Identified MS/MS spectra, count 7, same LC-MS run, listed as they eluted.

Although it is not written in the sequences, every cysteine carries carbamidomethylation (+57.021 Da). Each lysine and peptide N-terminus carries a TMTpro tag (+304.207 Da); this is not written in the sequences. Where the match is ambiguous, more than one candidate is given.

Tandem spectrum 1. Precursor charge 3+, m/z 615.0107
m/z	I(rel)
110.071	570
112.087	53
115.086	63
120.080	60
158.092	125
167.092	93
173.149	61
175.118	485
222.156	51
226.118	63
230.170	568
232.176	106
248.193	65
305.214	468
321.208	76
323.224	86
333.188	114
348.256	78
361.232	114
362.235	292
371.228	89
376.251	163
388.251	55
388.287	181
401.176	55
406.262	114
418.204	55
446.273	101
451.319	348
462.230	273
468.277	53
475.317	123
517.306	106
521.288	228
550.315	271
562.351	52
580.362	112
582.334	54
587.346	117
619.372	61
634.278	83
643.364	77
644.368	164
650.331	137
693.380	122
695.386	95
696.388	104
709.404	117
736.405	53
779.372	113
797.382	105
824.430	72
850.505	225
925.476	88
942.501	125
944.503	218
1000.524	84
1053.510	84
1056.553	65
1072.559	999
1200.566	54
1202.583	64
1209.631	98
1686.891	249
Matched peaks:
m/z 175.118: y1
m/z 418.204: y3
m/z 850.505: y4
m/z 376.251: b1
m/z 475.317: b2
m/z 619.372: b4
m/z 158.092: y1-NH3
m/z 401.176: y3-NH3
m/z 348.256: a1
m/z 112.087: Imm-R-NH3
m/z 305.214: tag ion
Suggested sequence: AVGSSTADKNER
Match probability: 0.90
Precursor error: +0.6 ppm
Intensity explained: 19%
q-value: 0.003
Protein match: NAD-dependent protein deacetylase sirtuin-1 (Sirt1, Q923E4)
Position in protein: 592-603

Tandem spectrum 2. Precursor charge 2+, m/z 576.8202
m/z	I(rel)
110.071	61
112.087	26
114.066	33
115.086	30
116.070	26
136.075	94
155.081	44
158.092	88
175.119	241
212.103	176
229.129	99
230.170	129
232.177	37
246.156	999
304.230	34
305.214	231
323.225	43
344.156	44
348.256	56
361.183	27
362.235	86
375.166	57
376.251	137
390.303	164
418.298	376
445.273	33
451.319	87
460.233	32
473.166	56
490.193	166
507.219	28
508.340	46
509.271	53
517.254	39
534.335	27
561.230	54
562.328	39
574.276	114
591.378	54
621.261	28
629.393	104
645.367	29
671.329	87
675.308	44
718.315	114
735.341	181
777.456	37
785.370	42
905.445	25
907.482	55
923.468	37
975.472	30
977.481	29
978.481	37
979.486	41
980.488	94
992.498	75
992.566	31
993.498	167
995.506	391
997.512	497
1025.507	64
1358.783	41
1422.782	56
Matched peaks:
m/z 175.119: y1
m/z 246.156: y2
m/z 361.183: y3
m/z 735.341: y6
m/z 418.298: b1
m/z 629.393: b3
m/z 907.482: b5
m/z 158.092: y1-NH3
m/z 229.129: y2-NH3
m/z 344.156: y3-NH3
m/z 507.219: y4-NH3
m/z 621.261: y5-NH3
m/z 718.315: y6-NH3
m/z 390.303: a1
m/z 212.103: int(PN)
m/z 375.166: int(PNY)
m/z 490.193: int(PNYD)
m/z 561.230: int(PNYDA)
m/z 112.087: Imm-R-NH3
m/z 136.075: Imm-Y
m/z 305.214: tag ion
Suggested sequence: LPNYDAR
Match probability: 0.98
Precursor error: -0.1 ppm
Intensity explained: 52%
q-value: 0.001
Protein match: DNA topoisomerase 2-beta (Top2b, Q64511)
Position in protein: 873-879

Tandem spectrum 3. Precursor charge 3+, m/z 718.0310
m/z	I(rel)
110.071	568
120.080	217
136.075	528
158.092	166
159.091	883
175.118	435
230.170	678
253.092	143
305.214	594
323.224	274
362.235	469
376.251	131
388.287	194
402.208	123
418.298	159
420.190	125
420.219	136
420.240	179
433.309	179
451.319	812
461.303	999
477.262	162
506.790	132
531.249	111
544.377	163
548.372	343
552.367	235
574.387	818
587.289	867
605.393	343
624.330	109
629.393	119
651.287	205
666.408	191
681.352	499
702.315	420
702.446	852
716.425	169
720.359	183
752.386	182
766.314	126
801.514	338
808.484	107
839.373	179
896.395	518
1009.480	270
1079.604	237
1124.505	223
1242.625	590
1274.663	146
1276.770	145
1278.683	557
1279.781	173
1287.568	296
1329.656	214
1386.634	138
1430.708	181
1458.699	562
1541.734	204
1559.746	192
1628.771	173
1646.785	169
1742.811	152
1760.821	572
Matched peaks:
m/z 175.118: y1
m/z 651.287: y6
m/z 766.314: y7
m/z 362.235: b1
m/z 461.303: b2
m/z 574.387: b3
m/z 702.446: b4
m/z 801.514: b5
m/z 1079.604: b7
m/z 158.092: y1-NH3
m/z 402.208: y4-CH4SO
m/z 587.289: y6-CH4SO
m/z 702.315: y7-CH4SO
m/z 839.373: y8-CH4SO
m/z 896.395: y9-CH4SO
m/z 1009.480: y10-CH4SO
m/z 1124.505: y11-CH4SO
m/z 1287.568: y12-CH4SO
m/z 1386.634: y13-CH4SO
m/z 433.309: a2
m/z 110.071: Imm-H
m/z 136.075: Imm-Y
m/z 305.214: tag ion
Suggested sequence: GVIQVYDLGHDGQGM[+15.9949]SR
Match probability: 0.99
Precursor error: +0.4 ppm
Intensity explained: 46%
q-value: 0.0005
Protein match: Nuclear pore complex protein Nup155 (Nup155, Q99P88)
Position in protein: 298-314

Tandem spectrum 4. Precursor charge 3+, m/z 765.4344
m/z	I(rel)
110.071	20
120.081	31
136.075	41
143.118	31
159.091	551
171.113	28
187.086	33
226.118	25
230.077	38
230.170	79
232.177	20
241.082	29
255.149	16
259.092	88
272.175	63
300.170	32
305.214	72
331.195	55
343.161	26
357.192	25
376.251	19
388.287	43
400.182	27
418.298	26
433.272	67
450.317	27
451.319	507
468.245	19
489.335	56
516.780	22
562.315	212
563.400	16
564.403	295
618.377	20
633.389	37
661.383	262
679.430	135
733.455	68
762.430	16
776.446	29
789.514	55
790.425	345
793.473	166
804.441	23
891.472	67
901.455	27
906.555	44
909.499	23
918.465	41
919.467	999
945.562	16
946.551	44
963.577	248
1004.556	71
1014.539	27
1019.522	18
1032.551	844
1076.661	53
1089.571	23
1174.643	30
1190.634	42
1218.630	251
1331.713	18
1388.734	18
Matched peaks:
m/z 451.319: y1
m/z 564.403: y2
m/z 679.430: y3
m/z 793.473: y4
m/z 906.555: y5
m/z 963.577: y6
m/z 1076.661: y7
m/z 433.272: b1
m/z 562.315: b2
m/z 661.383: b3
m/z 790.425: b4
m/z 919.467: b5
m/z 1032.551: b6
m/z 1218.630: b7
m/z 1331.713: b8
m/z 1388.734: b9
m/z 776.446: y4-NH3
m/z 945.562: y6-H2O
m/z 946.551: y6-NH3
m/z 901.455: b5-H2O
m/z 1014.539: b6-H2O
m/z 633.389: a3
m/z 762.430: a4
m/z 891.472: a5
m/z 1004.556: a6
m/z 1190.634: a7
m/z 143.118: int(IG-CO)
m/z 171.113: int(IG)
m/z 230.077: int(ND)
m/z 241.082: int(EE-H2O)
m/z 259.092: int(EE)
m/z 272.175: int(LW-CO)
m/z 300.170: int(LW)
m/z 343.161: int(LND)
m/z 357.192: int(WIG)
m/z 400.182: int(GLND)
m/z 159.091: Imm-W
m/z 305.214: tag ion
Suggested sequence: QEVEELWIGLNDLK
Match probability: 0.99
Precursor error: -0.1 ppm
Intensity explained: 87%
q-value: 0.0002
Protein match: C-type mannose receptor 2 (Mrc2, Q64449)
Position in protein: 434-447

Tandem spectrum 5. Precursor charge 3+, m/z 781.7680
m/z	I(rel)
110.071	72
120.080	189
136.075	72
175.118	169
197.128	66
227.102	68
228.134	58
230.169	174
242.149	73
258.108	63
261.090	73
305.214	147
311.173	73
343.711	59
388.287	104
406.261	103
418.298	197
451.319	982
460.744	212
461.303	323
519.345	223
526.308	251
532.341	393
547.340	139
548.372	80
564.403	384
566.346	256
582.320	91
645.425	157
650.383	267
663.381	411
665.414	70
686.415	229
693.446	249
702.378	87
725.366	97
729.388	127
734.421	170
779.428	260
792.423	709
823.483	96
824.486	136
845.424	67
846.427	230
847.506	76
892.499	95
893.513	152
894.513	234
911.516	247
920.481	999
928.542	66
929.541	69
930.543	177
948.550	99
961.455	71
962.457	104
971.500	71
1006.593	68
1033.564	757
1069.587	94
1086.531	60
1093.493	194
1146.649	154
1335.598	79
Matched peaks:
m/z 451.319: y1
m/z 564.403: y2
m/z 693.446: y3
m/z 824.486: y4
m/z 911.516: y5
m/z 1069.587: y7
m/z 418.298: b1
m/z 532.341: b2
m/z 663.381: b3
m/z 792.423: b4
m/z 920.481: b5
m/z 1033.564: b6
m/z 1146.649: b7
m/z 893.513: y5-H2O
m/z 242.149: int(QL)
m/z 258.108: int(EQ)
m/z 261.090: int(ME)
m/z 305.214: tag ion
Suggested sequence: LNMEQLLQSASMELK
Match probability: 0.99
Precursor error: -0.6 ppm
Intensity explained: 50%
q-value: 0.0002
Protein match: Glypican-3 (Gpc3, Q8CFZ4)
Position in protein: 86-100

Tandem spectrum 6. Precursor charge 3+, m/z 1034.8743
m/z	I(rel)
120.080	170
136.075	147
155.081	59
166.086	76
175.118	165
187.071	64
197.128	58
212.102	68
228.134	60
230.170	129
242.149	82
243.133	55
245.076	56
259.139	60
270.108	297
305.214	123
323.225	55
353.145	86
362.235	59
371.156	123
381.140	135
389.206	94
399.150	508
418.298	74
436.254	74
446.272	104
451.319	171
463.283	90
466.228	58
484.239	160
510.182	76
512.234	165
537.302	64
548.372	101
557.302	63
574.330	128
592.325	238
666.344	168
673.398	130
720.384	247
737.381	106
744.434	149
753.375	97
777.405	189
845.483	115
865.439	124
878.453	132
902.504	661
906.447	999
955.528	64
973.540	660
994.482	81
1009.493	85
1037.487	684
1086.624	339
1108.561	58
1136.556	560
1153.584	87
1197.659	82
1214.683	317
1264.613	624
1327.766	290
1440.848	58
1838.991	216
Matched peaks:
m/z 175.118: y1
m/z 446.272: y4
m/z 574.330: y5
m/z 673.398: y6
m/z 744.434: y7
m/z 845.483: y8
m/z 902.504: y9
m/z 973.540: y10
m/z 1086.624: y11
m/z 1214.683: y12
m/z 1327.766: y13
m/z 1440.848: y14
m/z 1838.991: y18
m/z 362.235: b1
m/z 463.283: b2
m/z 592.325: b3
m/z 720.384: b4
m/z 777.405: b5
m/z 906.447: b6
m/z 1037.487: b7
m/z 1136.556: b8
m/z 1264.613: b9
m/z 259.139: y2-NH3
m/z 557.302: y5-NH3
m/z 955.528: y10-H2O
m/z 1197.659: y12-NH3
m/z 878.453: a6
m/z 1009.493: a7
m/z 1108.561: a8
m/z 155.081: int(PG)
m/z 187.071: int(GE)
m/z 228.134: int(VQ)
m/z 242.149: int(LQ)
m/z 243.133: int(EI)
m/z 245.076: int(DE)
m/z 270.108: int(PGD)
m/z 399.150: int(PGDE)
m/z 512.234: int(PGDEI)
m/z 305.214: tag ion
Suggested sequence: GTEQGEMVQPGDEILQLAGTAVQGLTR
Match probability: 0.99
Precursor error: +0.7 ppm
Intensity explained: 78%
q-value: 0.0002
Protein match: Pro-interleukin-16 (Il16, O54824)
Position in protein: 1261-1287

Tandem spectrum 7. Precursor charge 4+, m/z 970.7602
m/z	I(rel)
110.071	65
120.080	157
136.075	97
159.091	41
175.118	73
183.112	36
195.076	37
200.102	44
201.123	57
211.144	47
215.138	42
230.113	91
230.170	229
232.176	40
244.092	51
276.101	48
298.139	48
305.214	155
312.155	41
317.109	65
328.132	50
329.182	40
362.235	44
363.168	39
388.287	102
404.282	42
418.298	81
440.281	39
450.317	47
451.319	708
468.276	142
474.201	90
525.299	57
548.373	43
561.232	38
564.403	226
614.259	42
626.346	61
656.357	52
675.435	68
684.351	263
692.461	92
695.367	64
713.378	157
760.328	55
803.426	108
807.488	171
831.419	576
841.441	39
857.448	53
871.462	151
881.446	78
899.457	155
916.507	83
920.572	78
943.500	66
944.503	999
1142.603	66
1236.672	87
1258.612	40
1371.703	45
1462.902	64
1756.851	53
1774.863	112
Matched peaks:
m/z 451.319: y1
m/z 564.403: y2
m/z 692.461: y3
m/z 807.488: y4
m/z 920.572: y5
m/z 1236.672: y8
m/z 468.276: b1
m/z 684.351: b3
m/z 831.419: b4
m/z 944.503: b5
m/z 1142.603: b7
m/z 1774.863: b13
m/z 675.435: y3-NH3
m/z 1756.851: b13-H2O
m/z 440.281: a1
m/z 656.357: a3
m/z 803.426: a4
m/z 916.507: a5
m/z 183.112: int(VT-H2O)
m/z 200.102: int(AQ)
m/z 201.123: int(VT)
m/z 211.144: int(LP)
m/z 215.138: int(TL)
m/z 230.113: int(TQ)
m/z 244.092: int(DQ)
m/z 276.101: int(M[+15.9949]Q)
m/z 317.109: int(SND)
m/z 329.182: int(VTQ)
m/z 474.201: int(PTM[+15.9949]Q)
m/z 561.232: int(PTM[+15.9949]QS)
m/z 120.080: Imm-F
m/z 136.075: Imm-Y
m/z 305.214: tag ion
Suggested sequence: YSEFLPTM[+15.9949]QSAQALVTQVDTLSNDIDQLK
Match probability: 0.90
Precursor error: +0.2 ppm
Intensity explained: 70%
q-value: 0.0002
Protein match: Centromere/kinetochore protein zw10 homolog (Zw10, O54692)
Position in protein: 46-74

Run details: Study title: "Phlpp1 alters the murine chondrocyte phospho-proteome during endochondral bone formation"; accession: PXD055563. The sample was prepared from Mus musculus. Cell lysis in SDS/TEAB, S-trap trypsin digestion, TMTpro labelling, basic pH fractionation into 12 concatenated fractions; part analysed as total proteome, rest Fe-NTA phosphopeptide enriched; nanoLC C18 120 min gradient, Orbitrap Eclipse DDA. Sample conditions: material: chondrocytes; extract: total protein (unenriched); fraction: 03. Digestion protease: trypsin.